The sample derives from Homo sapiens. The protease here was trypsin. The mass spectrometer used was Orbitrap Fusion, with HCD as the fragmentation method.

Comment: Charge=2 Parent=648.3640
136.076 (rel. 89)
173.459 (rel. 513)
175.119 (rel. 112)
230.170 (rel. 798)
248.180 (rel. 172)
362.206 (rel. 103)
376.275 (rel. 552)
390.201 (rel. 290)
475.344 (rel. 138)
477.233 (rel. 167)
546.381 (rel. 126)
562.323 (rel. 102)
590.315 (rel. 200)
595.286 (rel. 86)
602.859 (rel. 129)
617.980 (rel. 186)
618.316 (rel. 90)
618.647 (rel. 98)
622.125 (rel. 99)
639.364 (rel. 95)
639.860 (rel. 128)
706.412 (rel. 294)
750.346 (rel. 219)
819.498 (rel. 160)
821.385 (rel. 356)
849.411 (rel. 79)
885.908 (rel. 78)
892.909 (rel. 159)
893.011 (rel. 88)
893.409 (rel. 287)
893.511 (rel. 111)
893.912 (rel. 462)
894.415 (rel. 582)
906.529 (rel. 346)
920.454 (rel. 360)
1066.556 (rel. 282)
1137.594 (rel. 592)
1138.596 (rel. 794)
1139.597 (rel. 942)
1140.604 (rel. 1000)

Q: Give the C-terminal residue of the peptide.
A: Lysine, i.e. K.

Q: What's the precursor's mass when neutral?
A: Computed: 1294.713 Da. Method: (m/z − 1.00728) × 2.

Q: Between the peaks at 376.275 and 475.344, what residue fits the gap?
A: Between the peaks lies a gap of 99.069, matching valine (V), for which the residue mass is 99.068.

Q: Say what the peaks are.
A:
m/z 376.275: y1
m/z 475.344: y2
m/z 546.381: y3
m/z 706.412: y4
m/z 819.498: y5
m/z 906.529: y6
m/z 390.201: b1
m/z 477.233: b2
m/z 590.315: b3
m/z 750.346: b4
m/z 821.385: b5
m/z 920.454: b6
m/z 362.206: a1
m/z 562.323: a3
m/z 639.364: p-H2O++
m/z 230.170: cleaved tag
m/z 639.860: p-H2O++ isotope

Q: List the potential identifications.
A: [TMT6plex]-C[Carbamidomethyl]SLC[Carbamidomethyl]AVK[TMT6plex]
Match probability: 0.99

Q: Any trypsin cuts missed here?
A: Missed cleavages: none.

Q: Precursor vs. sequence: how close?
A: Error in ppm: -0.7 (calculated m/z 648.3644).

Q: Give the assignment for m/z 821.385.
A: The ion observed at m/z 821.385 is b5. It represents the first 5 residues (CSLCA), charge 1+.

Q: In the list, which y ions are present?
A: y1, y2, y3, y4, y5 and y6.